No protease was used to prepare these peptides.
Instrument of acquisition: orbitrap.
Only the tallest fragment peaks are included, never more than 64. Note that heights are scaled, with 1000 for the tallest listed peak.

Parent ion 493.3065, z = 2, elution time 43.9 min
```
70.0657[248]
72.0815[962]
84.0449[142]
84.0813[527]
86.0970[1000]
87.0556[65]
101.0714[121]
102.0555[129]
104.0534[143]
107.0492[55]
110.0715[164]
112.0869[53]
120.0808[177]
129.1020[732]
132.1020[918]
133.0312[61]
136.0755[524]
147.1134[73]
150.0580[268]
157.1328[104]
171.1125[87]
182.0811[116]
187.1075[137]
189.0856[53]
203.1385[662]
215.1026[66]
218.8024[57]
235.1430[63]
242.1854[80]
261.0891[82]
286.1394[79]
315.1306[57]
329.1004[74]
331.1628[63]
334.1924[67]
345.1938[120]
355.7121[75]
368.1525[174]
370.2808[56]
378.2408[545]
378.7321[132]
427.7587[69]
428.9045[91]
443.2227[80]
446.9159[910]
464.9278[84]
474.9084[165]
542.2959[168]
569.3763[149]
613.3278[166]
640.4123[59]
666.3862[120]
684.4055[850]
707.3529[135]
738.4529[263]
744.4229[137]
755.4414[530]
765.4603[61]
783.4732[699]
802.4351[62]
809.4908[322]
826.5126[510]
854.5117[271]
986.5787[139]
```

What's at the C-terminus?
Leucine or isoleucine, i.e. L/I.

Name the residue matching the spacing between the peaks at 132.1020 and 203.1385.
A gap of 71.0365 fits alanine (A), residue mass 71.0371.

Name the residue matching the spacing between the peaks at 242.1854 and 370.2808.
The spacing of 128.0954 matches lysine (K), whose residue mass is 128.0950.

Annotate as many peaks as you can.
72.08 = imm. V, 84.04 = imm. Q-NH3, 84.08 = imm. K-NH3, 86.10 = imm. L/I, 101.07 = imm. Q, 132.10 = y1, 203.14 = y2, 242.19 = b2, 286.14 = ADV internal, 315.13 = QAD internal, 334.19 = b6-NH3^2, 370.28 = b3, 427.76 = b8^2, 443.22 = KQAD internal, 569.38 = b5, 666.39 = b6-H2O, 684.41 = b6, 744.42 = y7, 765.46 = b7-H2O, 783.47 = b7, 826.51 = a8, 854.51 = b8

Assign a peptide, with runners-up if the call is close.
KIKQADVAL - 99%

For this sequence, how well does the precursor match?
The error is +1.7 ppm relative to the theoretical m/z of 493.3057.

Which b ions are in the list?
b2, b3, b5, b6, b7 and b8.

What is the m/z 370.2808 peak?
m/z 370.2808 is identified as b3, representing the first 3 residues (KIK), charge 1+.

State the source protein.
E3 ubiquitin-protein ligase TRIM32 (TRIM32, Q13049), residues 245 to 253.